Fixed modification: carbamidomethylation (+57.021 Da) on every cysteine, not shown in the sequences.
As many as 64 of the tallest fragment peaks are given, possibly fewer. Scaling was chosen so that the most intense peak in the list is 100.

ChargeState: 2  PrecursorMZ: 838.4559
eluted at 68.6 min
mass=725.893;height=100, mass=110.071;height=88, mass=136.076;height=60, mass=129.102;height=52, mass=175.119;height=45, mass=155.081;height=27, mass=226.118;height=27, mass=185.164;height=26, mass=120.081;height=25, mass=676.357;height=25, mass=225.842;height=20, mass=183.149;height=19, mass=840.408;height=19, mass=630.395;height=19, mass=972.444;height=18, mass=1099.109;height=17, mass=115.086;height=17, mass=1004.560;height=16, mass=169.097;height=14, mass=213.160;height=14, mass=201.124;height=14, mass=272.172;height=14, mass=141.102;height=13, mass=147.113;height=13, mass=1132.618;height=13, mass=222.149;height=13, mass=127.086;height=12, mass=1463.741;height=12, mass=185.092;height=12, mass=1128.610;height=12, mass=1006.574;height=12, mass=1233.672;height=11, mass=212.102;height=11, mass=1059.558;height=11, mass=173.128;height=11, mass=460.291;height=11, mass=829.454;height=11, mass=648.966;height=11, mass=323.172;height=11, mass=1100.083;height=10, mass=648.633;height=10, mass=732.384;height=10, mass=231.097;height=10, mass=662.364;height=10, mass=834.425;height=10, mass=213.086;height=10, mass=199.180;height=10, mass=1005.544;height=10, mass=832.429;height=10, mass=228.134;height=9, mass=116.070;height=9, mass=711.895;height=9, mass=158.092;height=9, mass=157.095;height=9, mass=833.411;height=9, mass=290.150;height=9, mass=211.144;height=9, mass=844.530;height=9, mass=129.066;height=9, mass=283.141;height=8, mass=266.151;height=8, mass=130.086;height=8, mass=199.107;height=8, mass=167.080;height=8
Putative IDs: {"VITETQCTLGLTALR": "99%"}
Mods: only the fixed ones | Elemental formula: C71H126N20O24S | Calculated monoisotopic mass: 1674.8975 Da | Mass error: -0.1 ppm | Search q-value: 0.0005 | Protein match: PHD finger protein 10 (PHF10, Q8WUB8) | Taxon: Homo sapiens | Measured neutral mass: 1674.897 Da | Peptide ends: one end was not made by the enzyme
Ion assignments: y1-NH3 at 158.092, y1 at 175.119, a2 at 185.164, b2 at 213.160, y4 at 460.291, y6 at 630.395, y13^2 at 732.384, precursor-H2O^2 at 829.454, y8 at 844.530, y9 at 1004.560, y10 at 1132.618, y11 at 1233.672, y13 at 1463.741

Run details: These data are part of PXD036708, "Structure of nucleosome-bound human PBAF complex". The sample originates from Homo sapiens. Conditions of this sample: strain: Expi293F; material: purified recombinant PBAF complex bound to acetylated nucleosome; treatment: DSS cross-linking with ADP-BeF3. Proteolytic enzyme: trypsin. Measured on Q Exactive (HCD).